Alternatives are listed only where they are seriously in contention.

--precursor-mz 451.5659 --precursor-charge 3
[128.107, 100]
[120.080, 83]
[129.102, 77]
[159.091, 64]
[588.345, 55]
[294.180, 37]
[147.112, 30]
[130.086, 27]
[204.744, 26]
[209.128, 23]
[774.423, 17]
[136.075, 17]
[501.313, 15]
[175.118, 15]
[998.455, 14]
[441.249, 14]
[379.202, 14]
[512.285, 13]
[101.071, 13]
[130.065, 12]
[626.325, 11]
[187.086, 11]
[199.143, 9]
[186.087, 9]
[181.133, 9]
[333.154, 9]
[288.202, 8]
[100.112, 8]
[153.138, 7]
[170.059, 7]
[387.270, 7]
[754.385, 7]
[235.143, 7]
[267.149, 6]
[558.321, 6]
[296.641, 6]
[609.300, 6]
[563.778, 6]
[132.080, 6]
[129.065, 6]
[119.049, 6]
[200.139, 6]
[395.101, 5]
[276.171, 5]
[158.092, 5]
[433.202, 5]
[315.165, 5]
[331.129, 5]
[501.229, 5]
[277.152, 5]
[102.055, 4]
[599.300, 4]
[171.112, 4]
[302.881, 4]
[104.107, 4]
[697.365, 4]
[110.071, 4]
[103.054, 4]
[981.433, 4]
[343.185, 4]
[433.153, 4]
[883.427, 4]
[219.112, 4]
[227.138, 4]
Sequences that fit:
  (+42.01)-IAKDEGANAFFK, 85%
Modified residues: acetylation on the N-terminus; Elemental formula: C62H93N15O19; Theoretical neutral mass: 1351.6772 Da; Precursor mass error: -1.0 ppm; Explained intensity: 59%; Backbone bonds with an ion: 10 of 11; Protein: ADP/ATP translocase 1 (Slc25a4, P48962); Protein's organism: Mus musculus; Order not fixed by the main ion series: I1-A2
Annotation: 147.112 [y1], 294.180 [y2], 441.249 [y3], 512.285 [y4], 626.325 [y5], 697.365 [y6], 754.385 [y7], 883.427 [y8], 998.455 [y9], 563.778 [y10^2], 227.138 [b2], 599.300 [b5], 129.102 [y1-H2O], 130.086 [y1-NH3], 276.171 [y2-H2O], 277.152 [y2-NH3], 609.300 [y5-NH3], 981.433 [y9-NH3], 209.128 [b2-H2O], 128.107 [a1], 199.143 [a2], 101.071 [int GA-CO], 129.065 [int GA], 158.092 [int AN-CO], 186.087 [int AN], 200.139 [int AK], 219.112 [int AF], 315.165 [int AKD], 333.154 [int NAF], 102.055 [immonium E], 120.080 [immonium F]

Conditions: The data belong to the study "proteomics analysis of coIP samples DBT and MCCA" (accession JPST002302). The analysed material came from Mus musculus. Sample details: genotype: wild type; treatment: anti-MCCA antibody pull-down. The digestion used trypsin. Fragmentation was carried out by HCD, with Q Exactive as the instrument.